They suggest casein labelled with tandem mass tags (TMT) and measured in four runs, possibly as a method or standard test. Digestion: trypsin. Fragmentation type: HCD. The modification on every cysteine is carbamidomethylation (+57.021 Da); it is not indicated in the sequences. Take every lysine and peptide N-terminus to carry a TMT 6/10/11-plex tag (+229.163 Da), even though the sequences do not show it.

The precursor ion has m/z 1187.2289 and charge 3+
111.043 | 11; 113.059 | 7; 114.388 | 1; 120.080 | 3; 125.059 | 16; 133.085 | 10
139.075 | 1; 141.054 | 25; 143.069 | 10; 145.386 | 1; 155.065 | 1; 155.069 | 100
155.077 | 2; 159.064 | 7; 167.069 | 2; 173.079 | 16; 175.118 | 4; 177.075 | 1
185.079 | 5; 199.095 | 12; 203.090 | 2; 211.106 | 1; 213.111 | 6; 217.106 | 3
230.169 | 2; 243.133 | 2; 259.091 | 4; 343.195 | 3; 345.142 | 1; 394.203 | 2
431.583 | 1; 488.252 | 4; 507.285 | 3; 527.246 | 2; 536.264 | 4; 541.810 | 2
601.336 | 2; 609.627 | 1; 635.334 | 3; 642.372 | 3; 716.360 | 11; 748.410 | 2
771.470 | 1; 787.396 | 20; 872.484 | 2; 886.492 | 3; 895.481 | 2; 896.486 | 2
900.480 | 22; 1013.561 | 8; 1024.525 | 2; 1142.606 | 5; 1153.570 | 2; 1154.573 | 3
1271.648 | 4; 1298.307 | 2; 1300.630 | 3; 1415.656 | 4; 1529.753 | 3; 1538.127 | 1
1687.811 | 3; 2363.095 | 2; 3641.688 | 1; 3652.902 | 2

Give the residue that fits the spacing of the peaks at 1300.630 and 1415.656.
Difference 115.026, in line with aspartate (D) (residue mass 115.027).

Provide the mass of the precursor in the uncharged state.
Computed: 3558.665 Da. Method: (m/z − 1.00728) × 3.

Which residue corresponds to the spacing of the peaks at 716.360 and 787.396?
With a residue mass of 71.037, alanine (A) matches the gap of 71.036.

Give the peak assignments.
mz,ion
120.080,imm. F
175.118,y1
230.169,cleaved tag
488.252,b2
536.264,y4
601.336,b3
635.334,y5
716.360,b4
748.410,y6
787.396,b5
872.484,a6
895.481,y7
896.486,y7 isotope
900.480,b6
1013.561,b7
1024.525,y8
1142.606,b8
1153.570,y9
1154.573,y9 isotope
1271.648,b9
1300.630,y10
1415.656,y11

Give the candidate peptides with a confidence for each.
EELDAIIEEVDEDGSGTIDFEEFLVMMVR
Confidence in the match: high
Runners-up: n/a

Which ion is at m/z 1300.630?
For m/z 1300.630, the assignment is y10: the last 10 residues (FEEFLVMMVR), charge 1+.

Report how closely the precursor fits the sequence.
The theoretical value, m/z 1187.2352, yields a relative error of -5.3 ppm.

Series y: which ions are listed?
y1, y4, y5, y6, y7, y8, y9, y10 and y11.